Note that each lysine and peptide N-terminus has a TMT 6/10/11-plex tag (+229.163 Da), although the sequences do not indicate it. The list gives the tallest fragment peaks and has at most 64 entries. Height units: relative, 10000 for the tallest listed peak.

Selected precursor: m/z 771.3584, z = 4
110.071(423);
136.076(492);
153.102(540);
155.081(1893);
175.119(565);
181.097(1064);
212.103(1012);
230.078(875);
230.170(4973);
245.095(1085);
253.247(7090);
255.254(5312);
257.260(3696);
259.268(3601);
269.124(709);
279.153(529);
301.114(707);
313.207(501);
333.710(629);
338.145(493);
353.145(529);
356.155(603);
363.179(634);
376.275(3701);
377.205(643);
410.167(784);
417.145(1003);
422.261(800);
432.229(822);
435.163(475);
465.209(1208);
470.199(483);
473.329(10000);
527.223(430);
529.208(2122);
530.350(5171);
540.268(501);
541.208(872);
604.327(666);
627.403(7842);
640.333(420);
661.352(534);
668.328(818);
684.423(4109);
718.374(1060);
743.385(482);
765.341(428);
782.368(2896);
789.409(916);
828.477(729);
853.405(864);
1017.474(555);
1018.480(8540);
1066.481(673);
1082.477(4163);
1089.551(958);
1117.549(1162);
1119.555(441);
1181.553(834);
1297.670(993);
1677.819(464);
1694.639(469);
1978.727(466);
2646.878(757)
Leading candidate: M[+15.9949]YQGGAGGDVPM[+15.9949]GDGMPGGGSNGSGPGPK
Confidence: possible, 55%
Alternatives: M[+15.9949]YQGGAGGDVPMGDGM[+15.9949]PGGGSNGSGPGPK - possible, 45%
The peaks do not settle the modification site.
Observed mass: 3081.404 Da
Peak identities for the first candidate: 136.08 (imm(Y)); 155.08 (int(PG)); 212.10 (int(PGG)); 230.08 (int(GGD)); 230.17 (tag ion); 245.10 (int(PM[+15.9949])); 269.12 (int(PGGG)); 301.11 (int(AGGD)); 356.16 (int(PGGGS)); 376.28 (y(1)); 377.21 (b(1)); 417.15 (int(PM[+15.9949]GD)); 470.20 (int(PGGGSN)); 473.33 (y(2)); 530.35 (y(3)); 540.27 (b(2)); 604.33 (b(3)-CH4SO); 627.40 (y(4)); 640.33 (a(3)); 661.35 (b(4)-CH4SO); 668.33 (b(3)); 684.42 (y(5)); 718.37 (b(5)-CH4SO); 765.34 (b(5)-NH3); 782.37 (b(5)); 789.41 (b(6)-CH4SO); 828.48 (y(7)); 853.41 (b(6)); 1018.48 (b(9)-CH4SO); 1082.48 (b(9)); 1117.55 (b(10)-CH4SO); 1181.55 (b(10)); 1297.67 (y(13))

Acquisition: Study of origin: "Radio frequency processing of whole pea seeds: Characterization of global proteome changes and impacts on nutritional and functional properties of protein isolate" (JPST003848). Organism(s): Lathyrus oleraceus subsp. oleraceus. Experimental condition: material: seed protein isolate. Peptides were generated by digestion with trypsin. MS instrument: Q Exactive.